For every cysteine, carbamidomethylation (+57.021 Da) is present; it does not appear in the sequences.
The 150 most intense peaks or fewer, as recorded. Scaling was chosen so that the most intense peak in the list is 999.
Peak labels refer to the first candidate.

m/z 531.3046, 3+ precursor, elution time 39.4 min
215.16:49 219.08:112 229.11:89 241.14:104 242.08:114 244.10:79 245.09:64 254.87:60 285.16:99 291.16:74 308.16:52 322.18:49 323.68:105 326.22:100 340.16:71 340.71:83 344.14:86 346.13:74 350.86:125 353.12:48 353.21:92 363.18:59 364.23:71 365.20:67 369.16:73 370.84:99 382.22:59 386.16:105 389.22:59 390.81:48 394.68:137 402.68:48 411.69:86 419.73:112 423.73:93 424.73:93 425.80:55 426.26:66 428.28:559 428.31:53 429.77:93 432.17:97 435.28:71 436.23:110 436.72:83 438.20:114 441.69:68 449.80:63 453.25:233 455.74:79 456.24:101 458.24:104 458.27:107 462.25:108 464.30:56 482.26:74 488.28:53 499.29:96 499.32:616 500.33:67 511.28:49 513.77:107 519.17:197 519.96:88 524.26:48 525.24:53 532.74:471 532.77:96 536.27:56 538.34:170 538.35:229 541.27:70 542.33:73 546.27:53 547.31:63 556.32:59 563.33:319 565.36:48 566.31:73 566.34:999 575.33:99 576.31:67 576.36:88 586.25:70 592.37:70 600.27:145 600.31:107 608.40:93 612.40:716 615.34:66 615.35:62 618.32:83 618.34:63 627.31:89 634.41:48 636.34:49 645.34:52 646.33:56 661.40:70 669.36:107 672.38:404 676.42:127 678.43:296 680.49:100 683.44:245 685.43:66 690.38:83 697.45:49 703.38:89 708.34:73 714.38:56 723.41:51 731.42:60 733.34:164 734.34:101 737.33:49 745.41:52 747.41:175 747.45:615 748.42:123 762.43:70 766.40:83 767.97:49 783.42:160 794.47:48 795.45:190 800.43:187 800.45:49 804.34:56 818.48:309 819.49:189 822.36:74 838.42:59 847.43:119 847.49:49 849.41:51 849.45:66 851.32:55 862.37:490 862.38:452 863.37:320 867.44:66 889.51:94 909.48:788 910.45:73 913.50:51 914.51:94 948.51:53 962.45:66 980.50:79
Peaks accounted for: 566.34 b6; 909.48 b9; 612.40 y6; 499.32 y5; 428.28 y4; 683.44 y7; 453.25 b5; 538.34 a6; 436.23 b5-NH3; 285.16 b3; 344.14 int. LDD; 980.50 b10; 661.40 b7-H2O; 365.20 b4-NH3; 547.31 b11++; 382.22 b4; 389.22 b8-NH3++; 723.41 b15++; 913.50 y9
Match: AGRPALLDDAIAPALK
Certainty: very likely
Alternatives: none
PTMs: none
Chemical formula: C71H122N20O21
Cleavages seen: 10 of 15
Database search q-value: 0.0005
Organism: Caulobacter vibrioides
Neutral mass: 1590.892 Da
Residues whose order the peaks leave open: A1-R3, P13-L15

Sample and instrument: The sample originates from Caulobacter vibrioides NA1000. Sample conditions: strain: NA1000; medium: PYE. Proteins were subjected to digestion with trypsin. Instrument of acquisition: timsTOF Pro.